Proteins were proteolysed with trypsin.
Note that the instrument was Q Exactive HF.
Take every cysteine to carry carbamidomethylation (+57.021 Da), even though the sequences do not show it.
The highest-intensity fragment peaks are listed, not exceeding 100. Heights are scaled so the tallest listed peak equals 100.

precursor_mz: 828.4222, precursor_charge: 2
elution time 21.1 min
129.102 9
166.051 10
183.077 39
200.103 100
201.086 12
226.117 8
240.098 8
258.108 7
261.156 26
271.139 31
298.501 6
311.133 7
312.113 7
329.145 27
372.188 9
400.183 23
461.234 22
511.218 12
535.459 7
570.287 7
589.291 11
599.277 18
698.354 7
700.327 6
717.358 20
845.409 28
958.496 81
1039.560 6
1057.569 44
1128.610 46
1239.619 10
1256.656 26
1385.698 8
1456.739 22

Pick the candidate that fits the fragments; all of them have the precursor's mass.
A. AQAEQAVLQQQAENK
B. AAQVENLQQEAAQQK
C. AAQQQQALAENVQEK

Which one? A, AQAEQAVLQQQAENK.

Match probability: 99%
Identified fragments: 261.16 [y2]; 461.23 [y4]; 589.29 [y5]; 717.36 [y6]; 845.41 [y7]; 958.50 [y8]; 1057.57 [y9]; 1128.61 [y10]; 1256.66 [y11]; 1385.70 [y12]; 1456.74 [y13]; 200.10 [b2]; 271.14 [b3]; 400.18 [b4]; 599.28 [b6]; 698.35 [b7]; 129.10 [y1-H2O]; 372.19 [y3-H2O]; 700.33 [y6-NH3]; 1039.56 [y9-H2O]; 1239.62 [y11-NH3]; 183.08 [b2-NH3]; 511.22 [b5-NH3]; 201.09 [internal AE]; 240.10 [internal EQ-H2O]; 258.11 [internal EQ]; 311.13 [internal QAE-H2O]; 329.15 [internal QAE]